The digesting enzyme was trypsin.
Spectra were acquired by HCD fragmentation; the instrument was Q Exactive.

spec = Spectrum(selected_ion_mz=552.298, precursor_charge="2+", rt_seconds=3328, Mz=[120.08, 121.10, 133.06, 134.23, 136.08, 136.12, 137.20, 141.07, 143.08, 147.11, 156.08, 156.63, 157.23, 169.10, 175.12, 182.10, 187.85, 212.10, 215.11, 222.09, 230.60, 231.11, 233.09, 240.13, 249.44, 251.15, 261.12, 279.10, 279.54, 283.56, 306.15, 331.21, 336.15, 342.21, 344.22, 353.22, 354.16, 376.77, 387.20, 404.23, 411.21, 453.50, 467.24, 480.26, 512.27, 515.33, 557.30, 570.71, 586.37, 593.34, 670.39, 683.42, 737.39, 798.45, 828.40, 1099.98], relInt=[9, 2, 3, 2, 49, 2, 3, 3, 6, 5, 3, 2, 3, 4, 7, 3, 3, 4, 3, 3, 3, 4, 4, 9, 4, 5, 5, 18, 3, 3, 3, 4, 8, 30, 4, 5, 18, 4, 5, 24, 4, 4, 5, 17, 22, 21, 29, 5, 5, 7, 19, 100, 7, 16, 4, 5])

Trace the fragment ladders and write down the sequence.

The precursor at m/z 552.298, charge 2+, has a neutral mass of 1102.581 Da.

y ladder from the C-terminus, baseline water + proton = 19.018:
y1 175.12: +156.10 = R
y ion 331.21: +156.09 = tentatively R, or G + V, order unknown
y ion 515.33: +184.12 = tentatively A + L/I, order unknown
y ion 586.37: +71.04 = A
y ion 683.42: +97.05 = P
y ion 798.45: +115.03 = D
Intact peptide (MH+) less the final y ion: 305.14 = an unassigned stretch

We read the b series from the N-terminus, starting from a proton (1.007):
b2 143.08: +142.07 = a gap consistent with A + A
b3 306.15: +163.07 = Y

The steps fix <142.07>YDPA<184.12><156.09>R, where a mass stands for residues that they leave open.

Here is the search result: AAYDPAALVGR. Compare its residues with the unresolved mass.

- AA: calculated 142.074, observed 142.07
- AL: calculated 184.121, observed 184.12
- VG: calculated 156.090, observed 156.09
Its calculated mass is 1102.577 Da, and the precursor gives 1102.581.

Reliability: secure
Fragment assignments:
- 175.12: y1
- 331.21: y3
- 515.33: y5
- 586.37: y6
- 683.42: y7
- 342.21: y7^2+
- 798.45: y8
- 143.08: b2
- 306.15: b3
- 215.11: y2-17
- 169.10: PA internal
- 240.13: PAA internal
- 279.10: YD internal
- 353.22: PAAL internal
- 136.08: immonium Y